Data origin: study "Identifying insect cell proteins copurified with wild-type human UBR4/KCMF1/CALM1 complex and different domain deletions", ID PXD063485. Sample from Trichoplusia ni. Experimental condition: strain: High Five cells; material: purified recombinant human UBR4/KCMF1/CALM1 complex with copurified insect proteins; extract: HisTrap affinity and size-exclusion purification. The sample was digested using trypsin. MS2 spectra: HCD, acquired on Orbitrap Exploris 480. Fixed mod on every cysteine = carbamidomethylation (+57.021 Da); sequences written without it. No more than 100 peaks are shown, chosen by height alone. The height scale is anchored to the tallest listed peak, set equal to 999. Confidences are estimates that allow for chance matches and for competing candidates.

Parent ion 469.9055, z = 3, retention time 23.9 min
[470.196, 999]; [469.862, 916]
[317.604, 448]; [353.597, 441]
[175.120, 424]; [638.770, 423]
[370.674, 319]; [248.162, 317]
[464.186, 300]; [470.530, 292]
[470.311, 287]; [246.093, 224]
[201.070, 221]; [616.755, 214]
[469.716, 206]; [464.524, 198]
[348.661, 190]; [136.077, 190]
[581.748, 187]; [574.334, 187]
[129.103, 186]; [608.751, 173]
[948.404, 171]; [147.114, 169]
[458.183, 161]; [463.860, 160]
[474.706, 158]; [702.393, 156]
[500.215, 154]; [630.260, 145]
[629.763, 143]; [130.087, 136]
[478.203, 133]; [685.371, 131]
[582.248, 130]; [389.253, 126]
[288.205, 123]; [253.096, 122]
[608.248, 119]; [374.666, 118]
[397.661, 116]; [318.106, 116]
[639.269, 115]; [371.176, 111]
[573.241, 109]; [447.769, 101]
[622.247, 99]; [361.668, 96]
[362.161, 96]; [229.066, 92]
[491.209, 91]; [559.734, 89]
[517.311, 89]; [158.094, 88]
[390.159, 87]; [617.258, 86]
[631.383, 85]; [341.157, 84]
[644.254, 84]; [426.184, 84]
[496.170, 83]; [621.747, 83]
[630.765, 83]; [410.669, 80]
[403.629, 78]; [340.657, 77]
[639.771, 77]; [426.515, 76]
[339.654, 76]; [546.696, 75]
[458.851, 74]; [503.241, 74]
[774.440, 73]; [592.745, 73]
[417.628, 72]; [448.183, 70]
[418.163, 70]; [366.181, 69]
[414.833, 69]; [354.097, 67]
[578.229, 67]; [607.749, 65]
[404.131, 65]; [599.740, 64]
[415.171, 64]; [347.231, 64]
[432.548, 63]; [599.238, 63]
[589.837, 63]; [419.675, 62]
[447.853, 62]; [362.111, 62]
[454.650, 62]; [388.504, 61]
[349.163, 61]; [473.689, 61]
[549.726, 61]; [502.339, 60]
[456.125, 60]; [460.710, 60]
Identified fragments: 147.114 = y(1) | 248.162 = y(2) | 347.231 = y(3) | 774.440 = y(7) | 366.181 = b(3) | 503.241 = b(4) | 374.666 = b(6)++ | 948.404 = b(8) | 474.706 = b(8)++ | 129.103 = y(1)-H2O | 130.087 = y(1)-NH3
Proposed sequence: LHDHMNAEIVTK [90%]
PTMs: none
Formula: C60H98N18O19S
Theoretical neutral mass: 1406.6976 Da
Mass error: -2.1 ppm
Matched intensity: 11%
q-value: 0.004